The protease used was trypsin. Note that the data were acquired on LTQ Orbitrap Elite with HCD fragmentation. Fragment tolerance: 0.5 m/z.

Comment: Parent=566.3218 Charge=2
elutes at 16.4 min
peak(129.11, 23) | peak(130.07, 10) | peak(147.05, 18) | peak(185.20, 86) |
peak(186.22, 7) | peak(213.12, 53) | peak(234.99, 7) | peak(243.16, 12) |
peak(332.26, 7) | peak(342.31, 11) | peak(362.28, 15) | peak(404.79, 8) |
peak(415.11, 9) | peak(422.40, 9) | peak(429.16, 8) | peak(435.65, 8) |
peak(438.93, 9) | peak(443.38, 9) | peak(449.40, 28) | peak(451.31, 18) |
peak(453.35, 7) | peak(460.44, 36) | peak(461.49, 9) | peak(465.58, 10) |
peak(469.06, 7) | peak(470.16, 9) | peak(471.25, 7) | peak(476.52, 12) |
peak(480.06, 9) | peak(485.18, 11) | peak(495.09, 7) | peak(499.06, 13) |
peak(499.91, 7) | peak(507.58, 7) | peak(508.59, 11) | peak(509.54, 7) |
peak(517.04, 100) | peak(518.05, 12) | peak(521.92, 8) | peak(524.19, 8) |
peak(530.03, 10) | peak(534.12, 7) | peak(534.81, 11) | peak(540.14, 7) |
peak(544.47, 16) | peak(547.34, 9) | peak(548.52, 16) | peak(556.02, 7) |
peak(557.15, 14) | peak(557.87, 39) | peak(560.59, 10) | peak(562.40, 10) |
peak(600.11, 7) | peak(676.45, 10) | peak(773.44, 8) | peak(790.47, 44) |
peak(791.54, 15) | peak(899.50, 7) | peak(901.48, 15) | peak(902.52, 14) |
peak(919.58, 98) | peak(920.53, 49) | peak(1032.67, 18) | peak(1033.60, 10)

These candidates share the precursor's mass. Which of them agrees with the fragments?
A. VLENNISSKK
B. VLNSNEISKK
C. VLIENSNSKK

A

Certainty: 99%
Explained peaks: 147.05 y1; 362.28 y3; 449.40 y4; 562.40 y5; 676.45 y6; 790.47 y7; 919.58 y8; 460.44 y8++; 1032.67 y9; 517.04 y9++; 213.12 b2; 342.31 b3; 129.11 y1-H2O; 544.47 y5-H2O; 773.44 y7-NH3; 901.48 y8-H2O; 185.20 a2; 791.54 y7 isotope; 920.53 y8 isotope; 1033.60 y9 isotope